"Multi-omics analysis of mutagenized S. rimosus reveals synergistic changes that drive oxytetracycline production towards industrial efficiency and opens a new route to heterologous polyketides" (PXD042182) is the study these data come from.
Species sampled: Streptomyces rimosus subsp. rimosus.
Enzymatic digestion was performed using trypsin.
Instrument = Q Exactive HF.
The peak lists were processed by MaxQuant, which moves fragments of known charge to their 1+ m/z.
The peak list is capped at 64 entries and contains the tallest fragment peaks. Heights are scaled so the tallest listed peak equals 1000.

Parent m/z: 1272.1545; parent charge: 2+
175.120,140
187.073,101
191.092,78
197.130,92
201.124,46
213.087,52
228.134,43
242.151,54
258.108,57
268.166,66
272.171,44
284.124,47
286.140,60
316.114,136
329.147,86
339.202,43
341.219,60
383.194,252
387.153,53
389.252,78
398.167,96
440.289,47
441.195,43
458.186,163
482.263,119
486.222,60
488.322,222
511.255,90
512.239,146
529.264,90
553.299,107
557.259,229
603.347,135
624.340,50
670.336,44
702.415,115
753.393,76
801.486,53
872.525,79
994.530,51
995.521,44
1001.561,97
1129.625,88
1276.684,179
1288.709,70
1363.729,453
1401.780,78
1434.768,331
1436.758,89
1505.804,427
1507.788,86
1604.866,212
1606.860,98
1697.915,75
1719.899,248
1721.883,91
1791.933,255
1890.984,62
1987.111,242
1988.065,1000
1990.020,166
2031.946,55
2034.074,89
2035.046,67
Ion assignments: y1 at 175.120 | y3 at 389.252 | y4 at 488.322 | y5 at 603.347 | y6 at 702.415 | y7 at 801.486 | y8 at 872.525 | y9 at 1001.561 | y10 at 1129.625 | y11 at 1276.684 | y12 at 1363.729 | y13 at 1434.768 | y14 at 1505.804 | y15 at 1604.866 | y16 at 1719.899 | b4 at 329.147 | b5 at 458.186 | b6 at 557.259 | a6 at 529.264 | internal GE at 187.073 | internal VP at 197.130 | internal VAA at 242.151 | internal QE at 258.108 | internal PVA at 268.166 | internal VAD at 286.140 | internal GEE at 316.114 | internal PVAD at 383.194 | internal AGEE at 387.153 | internal PVADV at 482.263 | internal PVADVA at 553.299
Top hit: AAGEEVPVADVAASFQEAVVDVLTR (99%)
Modifications: none
Calculated mass: 2542.2915 Da
Precursor mass error: +1.2 ppm
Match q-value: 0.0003
Protein's organism: Streptomyces rimosus
Residues the ladder does not order: A1-E4, P7-A9, L23-T24